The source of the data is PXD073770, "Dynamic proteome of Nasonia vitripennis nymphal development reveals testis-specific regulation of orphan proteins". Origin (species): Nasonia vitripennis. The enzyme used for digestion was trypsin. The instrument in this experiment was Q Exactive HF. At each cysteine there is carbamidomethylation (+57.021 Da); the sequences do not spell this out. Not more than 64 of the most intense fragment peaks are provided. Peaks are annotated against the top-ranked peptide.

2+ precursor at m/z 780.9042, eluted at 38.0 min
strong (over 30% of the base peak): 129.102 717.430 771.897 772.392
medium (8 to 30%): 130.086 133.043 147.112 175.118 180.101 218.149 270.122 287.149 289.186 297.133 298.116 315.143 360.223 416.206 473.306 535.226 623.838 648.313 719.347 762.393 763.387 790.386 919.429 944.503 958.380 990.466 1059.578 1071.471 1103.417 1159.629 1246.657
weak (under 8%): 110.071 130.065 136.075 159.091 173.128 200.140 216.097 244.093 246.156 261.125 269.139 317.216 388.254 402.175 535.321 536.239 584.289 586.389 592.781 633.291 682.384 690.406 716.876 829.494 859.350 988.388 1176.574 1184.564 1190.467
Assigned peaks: 147.112 y1; 218.149 y2; 289.186 y3; 360.223 y4; 473.306 y5; 586.389 y6; 944.503 y9; 1159.629 y11; 1246.657 y12; 623.838 y12^2; 716.876 y13^2; 315.143 b2; 402.175 b3; 129.102 y1-H2O; 130.086 y1-NH3; 200.140 y2-H2O; 297.133 b2-H2O; 298.116 b2-NH3; 958.380 b8-NH3; 1071.471 b9-NH3; 536.239 b9-NH3^2; 1184.564 b10-NH3; 592.781 b10-NH3^2; 287.149 a2; 771.897 parent-H2O^2; 772.392 parent-NH3^2; 216.097 internal NE-CO; 244.093 internal NE; 159.091 immonium W
Plausible peptides:
- QWSSKDNEIIAAAK, high, 99%
PTMs: none
Elemental formula: C68H109N19O23
Matched intensity: 55%
Bond coverage: 10 of 13
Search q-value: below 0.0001
Observed mass: 1559.794 Da
Probable second peptide in the scan: VCRPACDEDSCAEAAICEAR, charge 3, m/z 780.65; its peaks: 175.118 y1; 246.156 y2; 416.206 b3; 535.226 y4; 648.313 y5; 719.347 y6; 790.386 y7; 859.350 b7; 919.429 y8; 988.388 b8; 990.466 y9; 1103.417 b9